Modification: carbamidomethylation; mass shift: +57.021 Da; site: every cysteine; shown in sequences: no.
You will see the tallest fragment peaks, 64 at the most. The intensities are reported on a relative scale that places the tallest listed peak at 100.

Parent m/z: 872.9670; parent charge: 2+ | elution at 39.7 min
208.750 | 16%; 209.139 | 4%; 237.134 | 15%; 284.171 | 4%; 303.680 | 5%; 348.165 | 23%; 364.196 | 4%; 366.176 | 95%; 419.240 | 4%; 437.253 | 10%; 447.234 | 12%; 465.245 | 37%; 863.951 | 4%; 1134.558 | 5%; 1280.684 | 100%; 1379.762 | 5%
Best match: EVHVPETISVADLAHK, 60%
Peaks accounted for: 1280.684 [y_12], 366.176 [b_3], 465.245 [b_4], 348.165 [b_3-H2O], 237.134 [internal-VH], 447.234 [b_4-H2O], 437.253 [a_4], 1379.762 [y_13], 209.139 [internal-VH-CO], 863.951 [parent-H2O++], 284.171 [y_2]

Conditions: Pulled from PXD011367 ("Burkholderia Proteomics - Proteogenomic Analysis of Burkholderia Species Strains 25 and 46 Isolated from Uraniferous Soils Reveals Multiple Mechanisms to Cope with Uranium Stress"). Sampled organism(s): Burkholderia sp. H5.7(2011). Recorded for this sample: strain: SRS-46; genome: SAMN08567954; material: cells; treatment: untreated (no uranium); dose: 0 µM uranium; time: 1 day; medium: 4 M medium with 0.04% yeast extract. The peptides result from digestion with trypsin. The mass spectrometer was Q Exactive.